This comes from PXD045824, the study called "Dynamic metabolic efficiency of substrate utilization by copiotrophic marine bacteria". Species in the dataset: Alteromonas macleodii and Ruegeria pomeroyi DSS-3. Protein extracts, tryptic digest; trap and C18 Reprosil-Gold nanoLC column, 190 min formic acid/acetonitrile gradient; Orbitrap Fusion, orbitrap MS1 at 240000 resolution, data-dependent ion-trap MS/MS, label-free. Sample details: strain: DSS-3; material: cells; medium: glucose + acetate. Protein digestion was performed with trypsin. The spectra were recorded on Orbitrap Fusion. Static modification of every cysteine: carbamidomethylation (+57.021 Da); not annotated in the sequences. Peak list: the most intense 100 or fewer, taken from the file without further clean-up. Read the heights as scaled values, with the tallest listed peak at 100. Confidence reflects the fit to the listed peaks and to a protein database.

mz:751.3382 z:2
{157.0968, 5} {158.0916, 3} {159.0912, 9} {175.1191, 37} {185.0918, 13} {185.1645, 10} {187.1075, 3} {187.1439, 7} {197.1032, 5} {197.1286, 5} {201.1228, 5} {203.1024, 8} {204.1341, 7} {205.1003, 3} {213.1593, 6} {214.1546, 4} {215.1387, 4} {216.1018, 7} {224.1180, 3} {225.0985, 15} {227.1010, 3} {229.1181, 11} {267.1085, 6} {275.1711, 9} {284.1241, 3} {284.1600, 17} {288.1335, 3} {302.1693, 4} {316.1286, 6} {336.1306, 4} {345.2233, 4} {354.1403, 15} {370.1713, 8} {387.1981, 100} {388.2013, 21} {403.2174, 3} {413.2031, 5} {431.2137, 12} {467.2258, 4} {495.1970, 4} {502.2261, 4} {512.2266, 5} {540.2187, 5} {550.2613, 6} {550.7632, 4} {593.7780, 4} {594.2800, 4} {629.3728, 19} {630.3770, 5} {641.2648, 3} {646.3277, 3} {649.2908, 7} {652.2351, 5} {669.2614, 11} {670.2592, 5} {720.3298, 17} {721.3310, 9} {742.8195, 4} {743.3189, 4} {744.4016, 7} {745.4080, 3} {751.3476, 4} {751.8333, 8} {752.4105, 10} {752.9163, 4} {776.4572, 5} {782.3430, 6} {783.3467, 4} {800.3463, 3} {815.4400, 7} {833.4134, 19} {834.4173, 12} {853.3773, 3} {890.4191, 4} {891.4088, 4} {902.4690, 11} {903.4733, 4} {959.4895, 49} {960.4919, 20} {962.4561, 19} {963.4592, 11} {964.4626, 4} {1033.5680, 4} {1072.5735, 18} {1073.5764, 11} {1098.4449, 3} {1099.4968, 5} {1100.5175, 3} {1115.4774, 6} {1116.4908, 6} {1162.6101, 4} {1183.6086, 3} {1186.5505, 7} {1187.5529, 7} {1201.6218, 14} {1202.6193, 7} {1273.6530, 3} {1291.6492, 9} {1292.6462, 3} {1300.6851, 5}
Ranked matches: {"WESHEIAFDPDR": "very strong, 99%"}
Elemental formula: C67H92N18O22 | Mass error: -1.0 ppm | Bond coverage: 9 of 11 | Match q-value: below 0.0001 | Precursor neutral mass: 1500.662 Da | Order taken from the database: W1-E2, P10-D11
Peaks accounted for:
- y1-NH3, 158.0916
- Imm-W, 159.0912
- y1, 175.1191
- a2, 288.1335
- b2, 316.1286
- internal-ESH-H2O, 336.1306
- internal-ESH, 354.1403
- y3-NH3, 370.1713
- y3, 387.1981
- y3 iso1, 388.2013
- internal-SHEI, 467.2258
- y4, 502.2261
- a4, 512.2266
- b4, 540.2187
- y9(2+), 550.2613
- y9(2+) iso1, 550.7632
- y10(2+), 593.7780
- y10(2+) iso1, 594.2800
- a5, 641.2648
- y5, 649.2908
- b5, 669.2614
- b5 iso1, 670.2592
- y6, 720.3298
- y6 iso1, 721.3310
- precursor-NH3(2+), 742.8195
- precursor-NH3(2+) iso1, 743.3189
- b6, 782.3430
- b6 iso1, 783.3467
- y7, 833.4134
- y7 iso1, 834.4173
- b7, 853.3773
- y8, 962.4561
- y8 iso1, 963.4592
- y8 iso2, 964.4626
- b9, 1115.4774
- y10, 1186.5505
- y10 iso1, 1187.5529
Probable second peptide in the scan: TTVEIGSADGQVGLR/2 at m/z 751.89, with b2 203.1024, b3 302.1693, y3 345.2233, b4 431.2137, y6 629.3728, y7 744.4016, y8 815.4400, y9 902.4690, y10 959.4895, y11 1072.5735, y12 1201.6218, y13 1300.6851